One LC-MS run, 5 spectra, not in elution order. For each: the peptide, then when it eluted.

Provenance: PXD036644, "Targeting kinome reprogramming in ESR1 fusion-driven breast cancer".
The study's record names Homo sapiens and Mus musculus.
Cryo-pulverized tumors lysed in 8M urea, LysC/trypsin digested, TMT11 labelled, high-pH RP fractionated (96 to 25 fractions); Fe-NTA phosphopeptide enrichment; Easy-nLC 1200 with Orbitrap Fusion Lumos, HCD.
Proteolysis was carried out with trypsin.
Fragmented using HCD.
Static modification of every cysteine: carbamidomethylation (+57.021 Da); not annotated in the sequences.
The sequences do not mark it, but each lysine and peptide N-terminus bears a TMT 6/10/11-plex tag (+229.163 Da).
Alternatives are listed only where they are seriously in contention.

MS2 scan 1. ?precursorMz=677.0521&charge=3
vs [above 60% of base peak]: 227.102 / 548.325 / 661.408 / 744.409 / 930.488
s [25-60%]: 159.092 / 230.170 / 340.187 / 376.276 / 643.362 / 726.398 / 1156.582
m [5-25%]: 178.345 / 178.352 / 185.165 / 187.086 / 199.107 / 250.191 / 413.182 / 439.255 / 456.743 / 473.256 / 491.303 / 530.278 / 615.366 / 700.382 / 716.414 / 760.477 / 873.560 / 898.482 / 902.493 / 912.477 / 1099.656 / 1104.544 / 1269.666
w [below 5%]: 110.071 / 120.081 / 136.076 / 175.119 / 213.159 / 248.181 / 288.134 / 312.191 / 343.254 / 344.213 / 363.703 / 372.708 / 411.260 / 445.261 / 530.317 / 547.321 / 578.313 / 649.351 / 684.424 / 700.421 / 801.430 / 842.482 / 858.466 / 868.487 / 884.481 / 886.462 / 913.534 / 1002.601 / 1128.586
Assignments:
y1 +K: 376.276
y2 +D: 491.303
y3 +G: 548.325
y4 +I: 661.408
y5 +V: 760.477
y6 +L: 873.560
y7 +E: 1002.601
y8 +P: 1099.656
b1 +N: 344.213
b2 +E: 473.256
b3 +G: 530.278
b4 +L: 643.362
b5 +T: 744.409
b6 +W: 930.488
b8 +PE: 1156.582
b9 +L: 1269.666
y3-H2O: 530.317
b5-H2O: 726.398
b6-H2O: 912.477
a2: 445.261
a4: 615.366
a5: 716.414
a6: 902.493
a8: 1128.586
int LV-CO: 185.165
int PE-CO: 199.107
int LV: 213.159
int PE: 227.102
int TW: 288.134
int PEL: 340.187
int WPE: 413.182
int PELV: 439.255
W immonium: 159.092
intact tag: 230.170
Putative peptide: NEGLTWPELVIGDK
Confidence: 0.99
Eluted at 94.6 min

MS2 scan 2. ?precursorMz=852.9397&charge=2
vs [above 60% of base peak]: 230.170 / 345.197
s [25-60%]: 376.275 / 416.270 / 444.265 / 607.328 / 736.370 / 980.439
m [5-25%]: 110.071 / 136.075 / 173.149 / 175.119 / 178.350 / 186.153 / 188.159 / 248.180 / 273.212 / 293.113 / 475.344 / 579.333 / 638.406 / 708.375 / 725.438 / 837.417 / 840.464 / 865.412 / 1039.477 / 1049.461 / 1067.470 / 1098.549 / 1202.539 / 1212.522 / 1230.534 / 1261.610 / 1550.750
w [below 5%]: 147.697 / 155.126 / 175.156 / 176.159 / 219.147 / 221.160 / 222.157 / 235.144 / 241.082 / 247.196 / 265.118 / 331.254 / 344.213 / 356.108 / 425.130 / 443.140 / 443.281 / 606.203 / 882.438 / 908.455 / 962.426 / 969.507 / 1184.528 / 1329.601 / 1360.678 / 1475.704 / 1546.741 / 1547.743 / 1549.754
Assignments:
y1 +K: 376.275
y2 +V: 475.344
y3 +Y: 638.406
y4 +S: 725.438
y5 +D: 840.464
y6 +E: 969.507
y7 +E: 1098.549
y8 +Y: 1261.610
y9 +V: 1360.678
b1 +D: 345.197
b2 +V: 444.265
b3 +Y: 607.328
b4 +E: 736.370
b5 +E: 865.412
b6 +D: 980.439
b7 +S: 1067.470
b8 +Y: 1230.534
b9 +V: 1329.601
b6-H2O: 962.426
b7-H2O: 1049.461
b8-H2O: 1212.522
a2: 416.270
a3: 579.333
a4: 708.375
a5: 837.417
a7: 1039.477
a8: 1202.539
int YE-CO: 265.118
int YE: 293.113
Y immonium: 136.075
intact tag: 230.170
Putative peptide: DVYEEDSYVK
Confidence: 0.99
Eluted at 49.0 min

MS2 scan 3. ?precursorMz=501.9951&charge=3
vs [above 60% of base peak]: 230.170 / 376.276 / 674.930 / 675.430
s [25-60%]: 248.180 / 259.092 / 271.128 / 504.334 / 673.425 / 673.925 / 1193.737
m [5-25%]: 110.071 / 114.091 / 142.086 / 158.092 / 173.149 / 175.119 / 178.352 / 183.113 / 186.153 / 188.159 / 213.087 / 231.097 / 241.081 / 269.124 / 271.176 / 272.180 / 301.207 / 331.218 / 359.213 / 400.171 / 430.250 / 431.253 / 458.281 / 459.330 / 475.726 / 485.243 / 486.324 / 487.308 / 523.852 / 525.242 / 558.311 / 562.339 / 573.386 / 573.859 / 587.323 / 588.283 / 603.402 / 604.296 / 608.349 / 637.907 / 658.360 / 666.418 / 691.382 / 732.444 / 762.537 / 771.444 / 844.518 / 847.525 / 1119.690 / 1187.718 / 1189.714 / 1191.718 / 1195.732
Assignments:
y1 +K: 376.276
y4++ +ALK: 459.330
y5++ +E: 523.852
y6++ +V: 573.386
b1 +E: 359.213
b2 +V: 458.281
b3 +E: 587.323
b4 +A: 658.360
b5 +L: 771.444
a1: 331.218
intact tag: 230.170
Putative peptide: EVEALKK
Confidence: 0.98
Eluted at 42.0 min

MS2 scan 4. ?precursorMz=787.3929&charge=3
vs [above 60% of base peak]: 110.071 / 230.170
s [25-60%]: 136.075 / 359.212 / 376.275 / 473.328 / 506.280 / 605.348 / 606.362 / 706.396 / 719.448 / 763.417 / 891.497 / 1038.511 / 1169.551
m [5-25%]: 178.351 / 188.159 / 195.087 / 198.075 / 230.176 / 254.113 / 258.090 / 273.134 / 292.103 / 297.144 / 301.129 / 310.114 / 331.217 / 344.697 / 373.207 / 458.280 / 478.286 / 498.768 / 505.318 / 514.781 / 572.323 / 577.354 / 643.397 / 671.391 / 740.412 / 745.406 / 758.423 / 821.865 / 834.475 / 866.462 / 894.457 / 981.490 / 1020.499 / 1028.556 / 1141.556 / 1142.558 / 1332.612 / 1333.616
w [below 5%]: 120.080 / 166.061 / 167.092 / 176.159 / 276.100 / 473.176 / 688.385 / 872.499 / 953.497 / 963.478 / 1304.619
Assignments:
y1 +K: 376.275
y2 +E: 505.318
y3 +T: 606.362
y4 +L: 719.448
y5 +D: 834.475
y6 +G: 891.497
y7 +H: 1028.556
y7++: 514.781
b1 +E: 359.212
b2 +F: 506.280
b3 +V: 605.348
b4 +T: 706.396
b5 +G: 763.417
b6 +M: 894.457
b7 +S: 981.490
b8 +G: 1038.511
b9 +M: 1169.551
b10 +Y: 1332.612
b4-H2O: 688.385
b5-H2O: 745.406
b7-H2O: 963.478
b8-H2O: 1020.499
a1: 331.217
a2: 478.286
a3: 577.354
a6: 866.462
a7: 953.497
a9: 1141.556
a10: 1304.619
int HG-CO: 167.092
int HG: 195.087
int GMS-H2O: 258.090
int YH-CO: 273.134
int GMS: 276.100
int YH: 301.129
int HGD: 310.114
int YHGD: 473.176
H immonium: 110.071
F immonium: 120.080
Y immonium: 136.075
intact tag: 230.170
a9 13C: 1142.558
b10 13C: 1333.616
Putative peptide: EFVTGMSGMYHGDLTEK
Confidence: 0.99
Eluted at 67.7 min

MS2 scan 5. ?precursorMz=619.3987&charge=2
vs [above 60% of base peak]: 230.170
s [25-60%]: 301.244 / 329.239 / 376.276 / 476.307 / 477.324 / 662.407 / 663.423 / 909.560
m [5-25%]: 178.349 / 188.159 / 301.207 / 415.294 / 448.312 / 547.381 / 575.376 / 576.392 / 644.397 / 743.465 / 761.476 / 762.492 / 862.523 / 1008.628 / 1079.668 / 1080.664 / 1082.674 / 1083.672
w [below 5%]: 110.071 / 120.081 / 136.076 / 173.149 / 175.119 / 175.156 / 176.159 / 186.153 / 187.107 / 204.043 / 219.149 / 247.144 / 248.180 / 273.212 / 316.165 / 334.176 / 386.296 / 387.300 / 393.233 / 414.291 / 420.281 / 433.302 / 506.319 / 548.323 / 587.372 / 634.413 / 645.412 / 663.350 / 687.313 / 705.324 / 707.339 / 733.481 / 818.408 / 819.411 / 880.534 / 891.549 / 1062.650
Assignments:
y1 +K: 376.276
y2 +T: 477.324
y3 +V: 576.392
y4 +S: 663.423
y5 +V: 762.492
y6 +F: 909.560
b1 +V: 329.239
b2 +F: 476.307
b3 +V: 575.376
b4 +S: 662.407
b5 +V: 761.476
b6 +T: 862.523
y4-H2O: 645.412
y6-H2O: 891.549
b4-H2O: 644.397
b5-H2O: 743.465
a1: 301.244
a2: 448.312
a3: 547.381
a4: 634.413
a5: 733.481
int VS: 187.107
int FV-CO: 219.149
int FV: 247.144
int FVS-H2O: 316.165
int FVS: 334.176
F immonium: 120.081
intact tag: 230.170
Putative peptide: VFVSVTK
Confidence: 0.99
Eluted at 60.5 min